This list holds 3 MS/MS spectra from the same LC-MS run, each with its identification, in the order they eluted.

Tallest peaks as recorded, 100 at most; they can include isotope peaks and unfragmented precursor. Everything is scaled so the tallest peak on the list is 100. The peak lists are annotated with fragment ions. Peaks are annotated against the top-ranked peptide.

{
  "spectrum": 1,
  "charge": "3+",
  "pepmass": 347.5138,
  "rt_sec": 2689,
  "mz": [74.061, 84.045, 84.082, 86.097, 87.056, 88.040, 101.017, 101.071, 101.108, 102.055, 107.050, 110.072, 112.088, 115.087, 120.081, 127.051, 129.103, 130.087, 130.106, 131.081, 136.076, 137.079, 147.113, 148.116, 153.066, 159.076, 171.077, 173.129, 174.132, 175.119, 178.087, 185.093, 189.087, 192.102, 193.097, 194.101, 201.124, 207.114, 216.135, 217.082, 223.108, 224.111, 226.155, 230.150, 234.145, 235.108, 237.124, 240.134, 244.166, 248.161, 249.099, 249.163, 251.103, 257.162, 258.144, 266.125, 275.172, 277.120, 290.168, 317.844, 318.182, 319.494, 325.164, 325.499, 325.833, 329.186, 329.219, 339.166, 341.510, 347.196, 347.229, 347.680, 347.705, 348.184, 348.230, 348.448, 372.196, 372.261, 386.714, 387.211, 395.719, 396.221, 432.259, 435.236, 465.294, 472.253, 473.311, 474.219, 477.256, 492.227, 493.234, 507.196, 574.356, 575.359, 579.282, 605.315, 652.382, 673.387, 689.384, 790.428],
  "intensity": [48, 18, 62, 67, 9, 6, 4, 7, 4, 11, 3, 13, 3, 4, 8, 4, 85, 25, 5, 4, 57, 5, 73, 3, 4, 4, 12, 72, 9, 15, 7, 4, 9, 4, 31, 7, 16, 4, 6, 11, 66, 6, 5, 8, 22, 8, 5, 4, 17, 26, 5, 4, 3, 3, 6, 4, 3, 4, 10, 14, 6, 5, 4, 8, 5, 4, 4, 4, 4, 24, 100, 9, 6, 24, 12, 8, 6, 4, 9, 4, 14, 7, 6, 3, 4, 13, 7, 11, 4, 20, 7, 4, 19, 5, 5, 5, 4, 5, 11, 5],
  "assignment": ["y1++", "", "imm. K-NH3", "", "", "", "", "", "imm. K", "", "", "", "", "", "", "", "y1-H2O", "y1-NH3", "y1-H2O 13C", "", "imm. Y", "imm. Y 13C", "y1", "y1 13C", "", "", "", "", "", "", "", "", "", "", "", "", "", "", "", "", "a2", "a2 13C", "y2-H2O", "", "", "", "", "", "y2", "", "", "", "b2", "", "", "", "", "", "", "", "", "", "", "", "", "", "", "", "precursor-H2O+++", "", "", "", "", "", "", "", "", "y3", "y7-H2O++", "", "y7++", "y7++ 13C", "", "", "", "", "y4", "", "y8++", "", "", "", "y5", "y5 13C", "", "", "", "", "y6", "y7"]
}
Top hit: SYTN[+0.9840]TTKPK - very high
Mods: deamidation on N4
Elemental formula: C45H73N11O17
Precursor neutral mass: 1039.520 Da
Order not shown by the fragments: none

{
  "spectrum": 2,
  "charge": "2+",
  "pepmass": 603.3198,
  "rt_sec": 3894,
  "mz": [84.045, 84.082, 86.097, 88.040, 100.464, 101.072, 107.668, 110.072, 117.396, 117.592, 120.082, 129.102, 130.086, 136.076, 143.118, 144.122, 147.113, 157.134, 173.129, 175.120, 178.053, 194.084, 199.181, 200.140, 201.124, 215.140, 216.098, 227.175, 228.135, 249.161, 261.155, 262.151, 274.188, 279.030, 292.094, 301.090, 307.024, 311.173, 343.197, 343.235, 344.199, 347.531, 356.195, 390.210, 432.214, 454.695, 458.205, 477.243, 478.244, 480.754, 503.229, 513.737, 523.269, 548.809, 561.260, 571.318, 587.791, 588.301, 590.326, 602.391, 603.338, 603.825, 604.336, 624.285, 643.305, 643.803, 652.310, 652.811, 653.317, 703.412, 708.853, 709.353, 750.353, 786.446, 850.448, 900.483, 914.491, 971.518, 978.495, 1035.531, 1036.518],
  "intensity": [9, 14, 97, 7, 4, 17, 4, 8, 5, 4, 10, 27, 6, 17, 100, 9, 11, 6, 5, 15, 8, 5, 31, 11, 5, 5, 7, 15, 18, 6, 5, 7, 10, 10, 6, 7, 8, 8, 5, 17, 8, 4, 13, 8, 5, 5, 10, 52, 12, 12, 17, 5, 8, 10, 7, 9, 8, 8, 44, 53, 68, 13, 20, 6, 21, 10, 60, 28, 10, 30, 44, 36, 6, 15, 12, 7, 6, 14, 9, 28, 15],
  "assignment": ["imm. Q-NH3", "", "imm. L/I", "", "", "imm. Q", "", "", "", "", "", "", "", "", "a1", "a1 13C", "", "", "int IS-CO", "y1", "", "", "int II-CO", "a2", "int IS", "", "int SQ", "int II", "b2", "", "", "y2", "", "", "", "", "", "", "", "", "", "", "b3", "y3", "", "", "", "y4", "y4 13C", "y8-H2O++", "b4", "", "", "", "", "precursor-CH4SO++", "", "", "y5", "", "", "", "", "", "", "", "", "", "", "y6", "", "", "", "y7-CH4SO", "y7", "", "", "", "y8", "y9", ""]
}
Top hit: [+57.0215]-LGQM[+15.9949]IISQSR - high
Mods: carbamidomethylation on the N-terminus and oxidation on M4
Elemental formula: C49H88N16O17S
Species: Saccharomyces cerevisiae
Precursor neutral mass: 1204.625 Da
Order not shown by the fragments: none

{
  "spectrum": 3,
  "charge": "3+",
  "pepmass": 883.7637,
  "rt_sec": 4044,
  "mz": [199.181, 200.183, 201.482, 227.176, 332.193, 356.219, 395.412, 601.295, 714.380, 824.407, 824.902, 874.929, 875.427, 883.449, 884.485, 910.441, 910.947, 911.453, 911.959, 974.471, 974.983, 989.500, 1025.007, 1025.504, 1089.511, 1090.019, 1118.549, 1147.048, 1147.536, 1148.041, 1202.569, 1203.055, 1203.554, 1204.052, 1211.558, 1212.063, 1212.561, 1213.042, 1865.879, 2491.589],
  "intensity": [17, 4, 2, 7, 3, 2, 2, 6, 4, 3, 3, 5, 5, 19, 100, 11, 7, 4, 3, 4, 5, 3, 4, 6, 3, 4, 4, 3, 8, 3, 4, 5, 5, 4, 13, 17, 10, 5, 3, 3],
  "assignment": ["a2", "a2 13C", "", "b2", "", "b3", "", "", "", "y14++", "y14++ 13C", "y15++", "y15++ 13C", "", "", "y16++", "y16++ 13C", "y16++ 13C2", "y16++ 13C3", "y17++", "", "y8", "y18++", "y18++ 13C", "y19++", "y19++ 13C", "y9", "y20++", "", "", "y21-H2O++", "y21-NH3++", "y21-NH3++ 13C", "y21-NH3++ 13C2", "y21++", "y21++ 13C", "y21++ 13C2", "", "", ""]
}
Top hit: LIEDETQATTNNTVEKDNNTLER picked at isotope +1 - high
Mods: none
Elemental formula: C107H178N32O46
Species: Saccharomyces cerevisiae
Precursor neutral mass: 2648.269 Da (M+1 peak)
Order not shown by the fragments: T10-V14, K16-R23

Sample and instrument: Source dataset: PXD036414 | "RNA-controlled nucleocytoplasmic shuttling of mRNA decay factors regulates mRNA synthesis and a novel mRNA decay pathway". Source species: Saccharomyces cerevisiae. Sample details: treatment: anti-FLAG pull-down (bait Xrn1-FLAG); extract: SDS-PAGE in-gel tryptic digest. Cleavage enzyme: trypsin. Acquired on Q Exactive with HCD.